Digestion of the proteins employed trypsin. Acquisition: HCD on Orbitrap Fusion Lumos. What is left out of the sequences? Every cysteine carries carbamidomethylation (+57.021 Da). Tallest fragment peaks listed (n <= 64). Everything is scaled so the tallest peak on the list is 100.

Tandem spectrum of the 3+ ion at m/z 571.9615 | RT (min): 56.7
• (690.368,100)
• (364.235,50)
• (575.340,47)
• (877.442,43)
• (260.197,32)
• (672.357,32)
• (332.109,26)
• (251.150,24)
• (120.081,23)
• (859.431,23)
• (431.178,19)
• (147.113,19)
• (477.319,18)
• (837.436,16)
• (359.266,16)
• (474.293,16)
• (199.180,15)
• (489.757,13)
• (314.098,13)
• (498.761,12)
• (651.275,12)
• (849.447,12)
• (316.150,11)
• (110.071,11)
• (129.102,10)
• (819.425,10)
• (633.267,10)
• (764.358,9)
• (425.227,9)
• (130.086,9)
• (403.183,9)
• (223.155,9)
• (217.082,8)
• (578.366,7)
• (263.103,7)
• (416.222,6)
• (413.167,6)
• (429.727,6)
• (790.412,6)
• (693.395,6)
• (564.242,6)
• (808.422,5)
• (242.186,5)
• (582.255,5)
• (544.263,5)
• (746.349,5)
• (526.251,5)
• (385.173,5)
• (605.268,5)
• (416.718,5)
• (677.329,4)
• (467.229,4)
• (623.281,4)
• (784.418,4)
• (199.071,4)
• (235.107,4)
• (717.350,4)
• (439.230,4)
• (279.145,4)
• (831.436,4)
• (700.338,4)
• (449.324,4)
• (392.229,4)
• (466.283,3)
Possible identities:
* IIHLTDDS[-18.0106]FDTDVLK, 70%
* IIHLTDD[-18.0106]SFDTDVLK, 20%
The peaks do not settle the modification site.
Identified fragments for the leading candidate: 110.071 Imm-H, 120.081 Imm-F, 129.102 y1-H2O, 130.086 y1-NH3, 147.113 y1, 199.071 int. TD-H2O, 199.180 a2, 217.082 int. TD, 223.155 int. IH-CO, 235.107 int. FD-CO, 242.186 y2-H2O, 251.150 int. IH, 260.197 y2, 263.103 int. FD, 314.098 int. TDD-H2O, 316.150 int. TDV, 332.109 int. TDD, 359.266 y3, 364.235 b3, 431.178 int. DTDV, 439.230 b8(2+), 449.324 a4, 474.293 y4, 477.319 b4, 575.340 y5, 578.366 b5, 672.357 y6-H2O, 690.368 y6, 693.395 b6, 790.412 b7-H2O, 808.422 b7, 819.425 y7-H2O, 837.436 y7, 849.447 a8, 859.431 b8-H2O, 877.442 b8